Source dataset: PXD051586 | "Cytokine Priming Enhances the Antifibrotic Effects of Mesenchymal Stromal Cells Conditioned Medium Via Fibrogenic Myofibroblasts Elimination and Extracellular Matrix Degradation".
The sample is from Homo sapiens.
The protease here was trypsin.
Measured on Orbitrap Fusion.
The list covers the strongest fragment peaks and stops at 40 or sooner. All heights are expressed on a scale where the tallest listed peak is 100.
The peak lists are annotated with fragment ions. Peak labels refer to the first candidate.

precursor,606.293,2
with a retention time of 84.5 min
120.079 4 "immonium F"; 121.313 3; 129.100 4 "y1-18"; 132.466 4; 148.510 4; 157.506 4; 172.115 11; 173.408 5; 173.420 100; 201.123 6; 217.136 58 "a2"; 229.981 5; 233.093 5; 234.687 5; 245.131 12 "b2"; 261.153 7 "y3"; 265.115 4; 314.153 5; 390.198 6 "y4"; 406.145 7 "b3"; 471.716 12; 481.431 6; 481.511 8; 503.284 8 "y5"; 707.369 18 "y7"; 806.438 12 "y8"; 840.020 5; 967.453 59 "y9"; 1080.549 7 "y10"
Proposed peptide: MIC(cm)VGFLEGGK
Conf.: near certain, 99%
Also possible: none close
Mods: carboxymethylation on C3
Backbone bonds with an ion: 7 of 10
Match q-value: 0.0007
Protein match: Trypsin (P00761)
Taxon: Sus scrofa
Neutral mass: 1210.571 Da
Order taken from the database: G5-F6, G9-K11